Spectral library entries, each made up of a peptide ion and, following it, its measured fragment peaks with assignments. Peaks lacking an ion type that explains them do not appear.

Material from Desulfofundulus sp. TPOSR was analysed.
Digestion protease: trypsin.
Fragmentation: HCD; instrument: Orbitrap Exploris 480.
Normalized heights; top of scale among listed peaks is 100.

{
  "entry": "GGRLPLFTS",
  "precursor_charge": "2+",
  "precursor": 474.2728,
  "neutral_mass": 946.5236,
  "mz": [106.051, 120.081, 183.150, 189.088, 207.099, 211.145, 221.130, 231.116, 241.150, 249.124, 271.152, 297.692, 336.157, 354.170, 371.225, 384.238, 412.746, 421.748, 465.266, 481.292, 546.297, 566.381, 594.375, 713.450, 741.444, 814.498, 824.481, 842.497],
  "intensity": [19, 70, 6, 20, 55, 6, 8, 3, 11, 14, 9, 6, 14, 2, 8, 12, 4, 11, 24, 4, 2, 30, 90, 55, 100, 6, 3, 7],
  "ion": ["y1", "immonium F", "int. LP-CO", "y2-H2O", "y2", "int. LP", "int. FT-CO", "int. FT-H2O", "b5²⁺", "int. FT", "b3", "b6²⁺", "y3-H2O", "y3", "b7²⁺", "b4", "b8-H2O²⁺", "b8²⁺", "precursor-H2O²⁺", "b5", "y5-H2O", "a6", "b6", "a7", "b7", "a8", "b8-H2O", "b8"]
}
Conf.: firm

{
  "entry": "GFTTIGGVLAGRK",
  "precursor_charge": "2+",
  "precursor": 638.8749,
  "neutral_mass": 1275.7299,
  "mz": [120.081, 129.103, 175.109, 177.103, 185.093, 187.144, 203.104, 205.098, 215.140, 288.135, 306.146, 360.237, 373.211, 379.242, 389.184, 407.194, 431.276, 435.782, 486.306, 492.284, 502.269, 520.278, 527.825, 536.829, 544.359, 559.292, 616.312, 629.869, 630.371, 643.428, 700.450, 715.381, 740.448, 757.471, 853.524, 870.556, 971.604, 1072.653],
  "intensity": [4, 2, 1, 12, 5, 4, 3, 12, 1, 6, 8, 4, 1, 3, 28, 6, 8, 7, 7, 3, 6, 1, 2, 13, 13, 2, 1, 5, 6, 5, 19, 2, 4, 100, 1, 27, 17, 8],
  "ion": ["immonium F", "y1-H2O", "int. TT-CO", "a2", "int. TT-H2O", "int. TI-CO", "int. TT", "b2", "int. TI", "b3-H2O", "b3", "y3", "int. TTIG", "y8²⁺", "b4-H2O", "b4", "y4", "y9²⁺", "y10²⁺", "a5", "b5-H2O", "b5", "y11-H2O²⁺", "y11²⁺", "y5", "b6-H2O", "b7-H2O", "precursor-H2O²⁺", "precursor-H2O²⁺+i", "y6", "y7", "b8-H2O", "y8-NH3", "y8", "y9-NH3", "y9", "y10", "y11"]
}
Conf.: firm

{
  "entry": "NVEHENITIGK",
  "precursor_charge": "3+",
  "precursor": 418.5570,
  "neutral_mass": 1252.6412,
  "mz": [102.056, 110.072, 129.103, 130.087, 147.114, 186.125, 201.125, 204.135, 314.196, 317.220, 456.255, 511.765, 520.774, 525.764, 774.441],
  "intensity": [51, 19, 67, 15, 24, 55, 100, 66, 13, 39, 25, 18, 13, 10, 11],
  "ion": ["immonium E", "immonium H", "y1-H2O", "y1-NH3", "y1", "a2", "y4-NH3²⁺", "y2", "y6-H2O²⁺", "y3", "y8²⁺", "y9-H2O²⁺", "y9²⁺", "b9²⁺", "y7"]
}
Conf.: firm

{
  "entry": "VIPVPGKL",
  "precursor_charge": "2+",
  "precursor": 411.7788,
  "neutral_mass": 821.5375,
  "mz": [132.103, 169.134, 185.166, 186.125, 197.129, 207.641, 213.160, 260.199, 283.178, 305.702, 317.221, 396.262, 414.273, 513.341, 610.395],
  "intensity": [1, 37, 48, 5, 17, 1, 11, 7, 21, 14, 4, 5, 100, 4, 19],
  "ion": ["y1", "int. PV-CO", "a2", "int. GK", "int. PV", "y4²⁺", "b2", "y2", "int. PGK", "y6²⁺", "y3", "y4-H2O", "y4", "y5", "y6"]
}
Conf.: firm